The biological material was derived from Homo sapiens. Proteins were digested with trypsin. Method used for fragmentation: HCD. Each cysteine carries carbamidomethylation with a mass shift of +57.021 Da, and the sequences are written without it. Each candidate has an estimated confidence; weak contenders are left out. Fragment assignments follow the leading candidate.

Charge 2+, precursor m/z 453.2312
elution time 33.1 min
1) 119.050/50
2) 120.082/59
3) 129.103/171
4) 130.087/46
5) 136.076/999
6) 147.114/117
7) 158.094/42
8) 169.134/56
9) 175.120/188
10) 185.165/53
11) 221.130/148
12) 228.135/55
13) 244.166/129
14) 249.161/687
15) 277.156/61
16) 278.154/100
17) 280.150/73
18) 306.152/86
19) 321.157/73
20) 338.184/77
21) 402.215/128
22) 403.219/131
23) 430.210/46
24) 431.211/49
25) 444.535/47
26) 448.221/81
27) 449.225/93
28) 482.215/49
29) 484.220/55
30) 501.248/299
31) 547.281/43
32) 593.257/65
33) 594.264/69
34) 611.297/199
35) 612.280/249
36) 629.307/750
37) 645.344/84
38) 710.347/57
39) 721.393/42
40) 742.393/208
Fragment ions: y1 175.120; y2 338.184; y3 501.248; y4 629.307; y5 742.393; b2 277.156; y1-NH3 158.094; y2-NH3 321.157; y3-NH3 484.220; y4-H2O 611.297; y4-NH3 612.280; a2 249.161; imm. Y 136.076
Likeliest peptide: YLQYYR
Assignment confidence: high, 99%
Chemical formula: C44H60N10O11; Precursor mass error: +3.9 ppm; Matched intensity: 65%; Protein match: Gamma-tubulin complex component 6 (TUBGCP6, Q96RT7); Order not fixed by the main ion series: none